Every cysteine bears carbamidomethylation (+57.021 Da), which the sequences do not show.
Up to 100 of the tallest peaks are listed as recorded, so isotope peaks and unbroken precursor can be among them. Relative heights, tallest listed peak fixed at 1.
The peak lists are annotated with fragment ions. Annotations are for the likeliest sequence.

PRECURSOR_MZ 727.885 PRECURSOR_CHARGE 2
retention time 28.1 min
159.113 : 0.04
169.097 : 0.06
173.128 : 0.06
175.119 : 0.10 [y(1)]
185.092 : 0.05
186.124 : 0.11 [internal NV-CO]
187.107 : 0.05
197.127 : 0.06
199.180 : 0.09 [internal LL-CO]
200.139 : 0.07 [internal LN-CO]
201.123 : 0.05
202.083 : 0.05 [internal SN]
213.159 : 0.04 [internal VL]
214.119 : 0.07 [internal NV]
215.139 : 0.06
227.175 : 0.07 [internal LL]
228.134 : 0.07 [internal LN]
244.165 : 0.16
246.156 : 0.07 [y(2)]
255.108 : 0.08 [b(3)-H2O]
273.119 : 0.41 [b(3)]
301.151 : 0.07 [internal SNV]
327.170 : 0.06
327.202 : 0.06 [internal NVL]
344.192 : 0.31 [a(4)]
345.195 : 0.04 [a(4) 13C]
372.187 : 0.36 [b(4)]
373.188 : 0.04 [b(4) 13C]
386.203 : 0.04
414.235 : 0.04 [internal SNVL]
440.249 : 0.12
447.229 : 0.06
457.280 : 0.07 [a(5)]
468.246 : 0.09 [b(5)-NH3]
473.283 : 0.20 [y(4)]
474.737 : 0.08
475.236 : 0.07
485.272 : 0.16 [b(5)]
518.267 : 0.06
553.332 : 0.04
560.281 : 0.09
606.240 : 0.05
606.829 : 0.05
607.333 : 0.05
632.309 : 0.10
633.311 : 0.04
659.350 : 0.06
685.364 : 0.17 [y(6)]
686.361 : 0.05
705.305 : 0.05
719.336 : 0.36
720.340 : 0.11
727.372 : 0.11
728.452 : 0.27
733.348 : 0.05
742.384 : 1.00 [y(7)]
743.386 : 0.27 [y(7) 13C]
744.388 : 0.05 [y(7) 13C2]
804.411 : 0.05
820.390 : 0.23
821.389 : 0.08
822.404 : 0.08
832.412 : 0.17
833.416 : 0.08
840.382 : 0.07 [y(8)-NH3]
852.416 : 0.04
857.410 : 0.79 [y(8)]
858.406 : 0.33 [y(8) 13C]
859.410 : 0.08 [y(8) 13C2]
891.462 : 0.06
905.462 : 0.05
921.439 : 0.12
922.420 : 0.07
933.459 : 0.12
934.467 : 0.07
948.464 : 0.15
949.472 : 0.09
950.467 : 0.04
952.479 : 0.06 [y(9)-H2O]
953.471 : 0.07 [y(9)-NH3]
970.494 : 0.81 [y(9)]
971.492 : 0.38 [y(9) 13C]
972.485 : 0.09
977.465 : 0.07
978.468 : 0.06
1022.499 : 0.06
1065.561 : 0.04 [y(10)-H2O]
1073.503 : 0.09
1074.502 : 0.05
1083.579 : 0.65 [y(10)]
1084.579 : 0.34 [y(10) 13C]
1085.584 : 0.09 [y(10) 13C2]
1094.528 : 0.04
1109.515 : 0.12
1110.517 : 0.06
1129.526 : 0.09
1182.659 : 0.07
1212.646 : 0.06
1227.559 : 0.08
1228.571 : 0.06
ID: ASNVLLDGPDLNAR
Assignment confidence: 99%
Modifications: none
Theoretical neutral mass: 1453.7525 Da
Order not fixed by the main ion series: A1-N3, P9-D10, L11-N12

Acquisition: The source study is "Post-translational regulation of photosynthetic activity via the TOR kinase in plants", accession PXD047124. The sample analysed here came from Nicotiana benthamiana. The enzyme used for digestion was trypsin. Acquisition details: instrument Q Exactive, fragmentation HCD.